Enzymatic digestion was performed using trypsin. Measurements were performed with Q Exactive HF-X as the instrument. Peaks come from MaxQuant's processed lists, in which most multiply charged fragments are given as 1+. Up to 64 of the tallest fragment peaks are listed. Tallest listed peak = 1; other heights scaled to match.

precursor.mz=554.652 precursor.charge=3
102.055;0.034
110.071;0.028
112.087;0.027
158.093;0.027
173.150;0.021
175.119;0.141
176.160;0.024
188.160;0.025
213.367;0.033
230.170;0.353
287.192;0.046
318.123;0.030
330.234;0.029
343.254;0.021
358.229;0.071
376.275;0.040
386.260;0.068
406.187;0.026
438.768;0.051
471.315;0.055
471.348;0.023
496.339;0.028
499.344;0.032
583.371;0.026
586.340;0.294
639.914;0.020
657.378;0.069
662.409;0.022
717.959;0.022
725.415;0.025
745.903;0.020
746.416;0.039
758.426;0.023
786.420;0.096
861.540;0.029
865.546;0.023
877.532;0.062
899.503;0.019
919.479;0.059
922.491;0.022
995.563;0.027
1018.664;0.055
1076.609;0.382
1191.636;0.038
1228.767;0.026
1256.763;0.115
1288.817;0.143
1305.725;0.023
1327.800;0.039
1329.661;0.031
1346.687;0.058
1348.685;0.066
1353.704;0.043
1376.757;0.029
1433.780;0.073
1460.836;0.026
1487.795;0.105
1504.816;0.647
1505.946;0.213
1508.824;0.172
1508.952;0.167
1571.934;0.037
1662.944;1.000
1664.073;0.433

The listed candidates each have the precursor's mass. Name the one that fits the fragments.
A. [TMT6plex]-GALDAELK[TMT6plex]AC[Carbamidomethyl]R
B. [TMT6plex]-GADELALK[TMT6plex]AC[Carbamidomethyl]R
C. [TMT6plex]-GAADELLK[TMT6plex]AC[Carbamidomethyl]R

Choice A ([TMT6plex]-GALDAELK[TMT6plex]AC[Carbamidomethyl]R).

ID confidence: 99%
Explained peaks: immonium E at 102.055, immonium R-NH3 at 112.087, y1-NH3 at 158.093, y1 at 175.119, tag ion at 230.170, b1 at 287.192, y2-NH3 at 318.123, a2 at 330.234, b2 at 358.229, y3 at 406.187, y5^2+ at 438.768, b3 at 471.315, b4 at 586.340, b5 at 657.378, y4-NH3 at 746.416, a6 at 758.426, b6 at 786.420, b7 at 899.503, y7 at 1076.609, y8 at 1191.636, a8 at 1228.767, b8 at 1256.763, b9 at 1327.800